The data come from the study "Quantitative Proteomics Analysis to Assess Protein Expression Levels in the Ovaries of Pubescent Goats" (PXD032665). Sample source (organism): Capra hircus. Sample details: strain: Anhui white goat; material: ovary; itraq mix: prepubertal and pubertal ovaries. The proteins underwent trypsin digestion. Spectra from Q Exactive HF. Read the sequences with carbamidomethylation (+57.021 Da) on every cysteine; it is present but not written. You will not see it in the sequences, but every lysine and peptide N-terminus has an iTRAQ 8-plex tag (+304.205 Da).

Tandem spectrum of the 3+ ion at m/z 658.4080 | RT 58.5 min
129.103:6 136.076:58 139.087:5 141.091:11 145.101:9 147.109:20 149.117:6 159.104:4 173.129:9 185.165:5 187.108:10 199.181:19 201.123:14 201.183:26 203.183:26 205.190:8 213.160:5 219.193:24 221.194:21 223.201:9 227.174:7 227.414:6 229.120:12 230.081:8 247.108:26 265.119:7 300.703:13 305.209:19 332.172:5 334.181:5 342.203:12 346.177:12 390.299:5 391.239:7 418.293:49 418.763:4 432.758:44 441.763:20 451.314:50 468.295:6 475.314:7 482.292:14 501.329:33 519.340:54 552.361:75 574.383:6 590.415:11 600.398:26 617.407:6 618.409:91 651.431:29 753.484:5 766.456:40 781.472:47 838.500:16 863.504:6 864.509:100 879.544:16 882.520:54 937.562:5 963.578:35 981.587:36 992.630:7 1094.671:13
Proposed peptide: LTVYTVLIDVTK, almost certain, 99%
Elemental formula: C78[13C]14H157N19[15N]2O25
Precursor mass error: -2.4 ppm
Backbone bonds with an ion: 11 of 11
Order taken from the database: none
Annotated peaks:
immonium Y	136.076
internal TV-CO	173.129
internal VL-CO	185.165
internal LI-CO	199.181
internal TV	201.123
internal VL	213.160
internal LI	227.174
internal YT-H2O	247.108
internal YT	265.119
tag ion	305.209
internal LID	342.203
a1	390.299
b1	418.293
y1	451.314
b2-H2O	501.329
b2	519.340
y2	552.361
a3	590.415
b3-H2O	600.398
b3	618.409
y3	651.431
y4	766.456
b4	781.472
b5-H2O	864.509
y5	879.544
b5	882.520
b6-H2O	963.578
b6	981.587
y6	992.630
b7	1094.671